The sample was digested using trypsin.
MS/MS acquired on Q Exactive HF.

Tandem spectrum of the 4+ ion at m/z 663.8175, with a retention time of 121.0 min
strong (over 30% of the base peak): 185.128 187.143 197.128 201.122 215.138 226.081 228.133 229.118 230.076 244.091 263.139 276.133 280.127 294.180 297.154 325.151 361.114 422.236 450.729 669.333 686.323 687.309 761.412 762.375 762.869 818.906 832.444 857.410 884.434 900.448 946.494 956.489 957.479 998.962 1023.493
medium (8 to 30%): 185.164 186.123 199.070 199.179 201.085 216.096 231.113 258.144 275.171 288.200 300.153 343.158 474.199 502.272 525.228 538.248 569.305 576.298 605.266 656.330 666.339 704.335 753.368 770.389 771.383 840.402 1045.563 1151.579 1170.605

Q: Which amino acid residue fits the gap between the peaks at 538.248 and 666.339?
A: Observed difference: 128.091. Matching residue: lysine (K). Residue mass: 128.095.

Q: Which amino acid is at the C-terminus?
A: K (lysine).

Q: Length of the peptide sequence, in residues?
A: Peptide length = 22 residues.

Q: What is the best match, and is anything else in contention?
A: ENVEALNDMIADWKDELKDEFK
Reliability: 0.99

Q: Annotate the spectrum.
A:
a2: 216.096
b2-H2O: 226.081
b2: 244.091
y2: 294.180
int(VEA): 300.153
b3-H2O: 325.151
b3: 343.158
int(NDM): 361.114
int(LNDM): 474.199
b5-H2O: 525.228
y4: 538.248
y9 2+: 576.298
b6: 656.330
y5: 666.339
y10 2+: 669.333
y12-H2O 2+: 753.368
y6-H2O: 761.412
y12 2+: 762.375
y13 2+: 818.906
y14 2+: 884.434
y16 2+: 998.962
y8: 1023.493
y9: 1151.579

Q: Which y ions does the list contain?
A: y2, y4, y5, y8, y9, y10, y12, y13, y14 and y16.

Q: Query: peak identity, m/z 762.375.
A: The peak at m/z 762.375 comes from y12 2+, that is, the last 12 residues (ADWKDELKDEFK), charge 2+.